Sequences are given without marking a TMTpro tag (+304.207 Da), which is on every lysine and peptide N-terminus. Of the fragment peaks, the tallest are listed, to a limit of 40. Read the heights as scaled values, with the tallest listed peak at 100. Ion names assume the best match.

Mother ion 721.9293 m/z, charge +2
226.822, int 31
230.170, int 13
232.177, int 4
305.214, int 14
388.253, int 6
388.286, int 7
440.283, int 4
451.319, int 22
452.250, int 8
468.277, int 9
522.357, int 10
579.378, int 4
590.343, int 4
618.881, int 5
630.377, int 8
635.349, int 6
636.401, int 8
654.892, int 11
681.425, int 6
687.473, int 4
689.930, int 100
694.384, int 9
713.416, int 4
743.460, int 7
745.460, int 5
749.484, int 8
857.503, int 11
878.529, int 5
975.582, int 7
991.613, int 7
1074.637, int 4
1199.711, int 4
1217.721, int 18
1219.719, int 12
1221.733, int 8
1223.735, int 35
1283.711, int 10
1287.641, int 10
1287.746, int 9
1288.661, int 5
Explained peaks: whole tag 305.214; y1 451.319; b1 452.250; y2 522.357; b3-CH4SO 630.377; y3 636.401; parent-CH4SO++ 689.930; b3 694.384; parent-NH3++ 713.416; b4-CH4SO 743.460; y4 749.484; b5-CH4SO 857.503; y5 878.529; y6 991.613
Interpretation: M[Oxidation]LELNAK
Posterior probability: 99%
Modified residues: oxidation on M1
Elemental formula: C51[13C]14H113N11[15N]4O18S
Calculated mass: 1441.8460 Da
Intensity explained: 48%
Backbone bonds with an ion: 6 of 6
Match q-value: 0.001
Stretches of unproven order: none

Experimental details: Enzymatic digestion was performed using trypsin. The instrument was Orbitrap Fusion Lumos.